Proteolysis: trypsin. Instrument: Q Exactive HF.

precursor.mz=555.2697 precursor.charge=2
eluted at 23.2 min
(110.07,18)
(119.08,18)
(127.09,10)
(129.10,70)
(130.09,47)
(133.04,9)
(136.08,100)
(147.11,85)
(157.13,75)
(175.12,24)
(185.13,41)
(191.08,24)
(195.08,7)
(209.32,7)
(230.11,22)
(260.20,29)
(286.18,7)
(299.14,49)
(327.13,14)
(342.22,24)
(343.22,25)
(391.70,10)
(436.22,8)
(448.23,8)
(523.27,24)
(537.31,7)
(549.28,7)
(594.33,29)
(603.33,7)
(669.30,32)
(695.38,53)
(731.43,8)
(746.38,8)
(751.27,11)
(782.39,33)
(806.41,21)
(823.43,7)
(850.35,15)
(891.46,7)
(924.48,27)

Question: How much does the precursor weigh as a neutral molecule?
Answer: 1108.525 Da, the result of (m/z minus 1.00728) times 2.

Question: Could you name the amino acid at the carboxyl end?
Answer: Lysine [K].

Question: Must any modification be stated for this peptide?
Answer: Yes. Reportable: oxidation on M1 and carbamidomethylation on C3.

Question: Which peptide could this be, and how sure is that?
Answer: M[Oxidation]AC[Carbamidomethyl]KEDVLK (prob. 0.99)

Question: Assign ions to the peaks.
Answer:
147.11	y1 +K
260.20	y2 +L
603.33	y5 +EDV
731.43	y6 +K
891.46	y7 +C[Carbamidomethyl]
751.27	b6
850.35	b7 +V
129.10	y1-18
130.09	y1-17
191.08	a2
523.27	precursor-64^2
133.04	imm(C(cam))
Likely interfering peptide: ALTQTGGPHVK, 2+, precursor 554.81. Ions: b2 185.13, b3 286.18, y6 594.33, y7 695.38, y9 924.48